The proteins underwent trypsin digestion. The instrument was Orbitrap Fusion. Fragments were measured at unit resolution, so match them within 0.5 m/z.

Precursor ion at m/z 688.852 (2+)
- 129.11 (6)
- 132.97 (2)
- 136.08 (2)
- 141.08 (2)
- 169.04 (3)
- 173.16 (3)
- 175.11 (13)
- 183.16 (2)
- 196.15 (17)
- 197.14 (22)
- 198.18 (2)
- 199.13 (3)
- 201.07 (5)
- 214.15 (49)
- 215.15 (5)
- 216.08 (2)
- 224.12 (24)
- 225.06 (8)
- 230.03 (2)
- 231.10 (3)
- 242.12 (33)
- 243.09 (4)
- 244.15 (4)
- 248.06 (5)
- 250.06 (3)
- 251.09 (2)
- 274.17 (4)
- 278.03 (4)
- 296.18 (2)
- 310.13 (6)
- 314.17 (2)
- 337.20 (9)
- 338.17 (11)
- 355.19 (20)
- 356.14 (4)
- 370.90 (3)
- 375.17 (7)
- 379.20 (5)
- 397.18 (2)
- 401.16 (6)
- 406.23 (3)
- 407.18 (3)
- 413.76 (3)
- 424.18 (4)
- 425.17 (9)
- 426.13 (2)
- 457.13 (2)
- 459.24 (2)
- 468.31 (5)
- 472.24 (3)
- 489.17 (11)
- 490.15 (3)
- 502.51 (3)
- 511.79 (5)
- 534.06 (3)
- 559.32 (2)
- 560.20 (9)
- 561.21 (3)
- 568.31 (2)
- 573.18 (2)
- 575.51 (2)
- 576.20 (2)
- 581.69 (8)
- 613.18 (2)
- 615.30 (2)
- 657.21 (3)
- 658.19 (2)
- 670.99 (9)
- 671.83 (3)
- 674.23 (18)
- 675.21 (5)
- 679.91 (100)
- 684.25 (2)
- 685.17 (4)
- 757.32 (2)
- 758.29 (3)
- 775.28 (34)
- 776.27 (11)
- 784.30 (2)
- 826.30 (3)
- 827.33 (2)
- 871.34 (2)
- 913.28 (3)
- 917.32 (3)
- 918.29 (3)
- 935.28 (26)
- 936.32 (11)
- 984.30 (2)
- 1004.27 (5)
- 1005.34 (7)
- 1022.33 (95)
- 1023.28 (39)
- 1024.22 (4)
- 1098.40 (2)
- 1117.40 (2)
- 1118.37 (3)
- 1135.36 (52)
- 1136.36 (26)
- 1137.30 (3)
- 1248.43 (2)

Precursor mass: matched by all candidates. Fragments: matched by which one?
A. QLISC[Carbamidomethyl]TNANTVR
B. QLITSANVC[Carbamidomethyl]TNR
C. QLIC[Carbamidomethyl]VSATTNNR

A
A count of matched b and y ions gives 17 for A, 9 for B and 8 for C.

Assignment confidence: almost certain, 99%
Fragment annotation:
  175.11 y(1)
  214.15 a(2)
  224.12 b(2)-18
  242.12 b(2)
  274.17 y(2)
  337.20 b(3)-18
  338.17 b(3)-17
  355.19 b(3)
  356.14 b(3) iso1
  375.17 y(3)
  424.18 b(4)-18
  425.17 b(4)-17
  426.13 b(4)-17 iso1
  489.17 y(4)
  490.15 y(4) iso1
  560.20 y(5)
  561.21 y(5) iso1
  657.21 y(6)-17
  674.23 y(6)
  679.91 parent-18^2
  685.17 b(6)-18
  757.32 y(7)-18
  758.29 y(7)-17
  775.28 y(7)
  776.27 y(7) iso1
  871.34 b(8)-17
  917.32 y(8)-18
  918.29 y(8)-17
  935.28 y(8)
  936.32 y(8) iso1
  984.30 b(9)-18
  1004.27 y(9)-18
  1005.34 y(9)-17
  1022.33 y(9)
  1023.28 y(9) iso1
  1117.40 y(10)-18
  1118.37 y(10)-17
  1135.36 y(10)
  1136.36 y(10) iso1
  1248.43 y(11)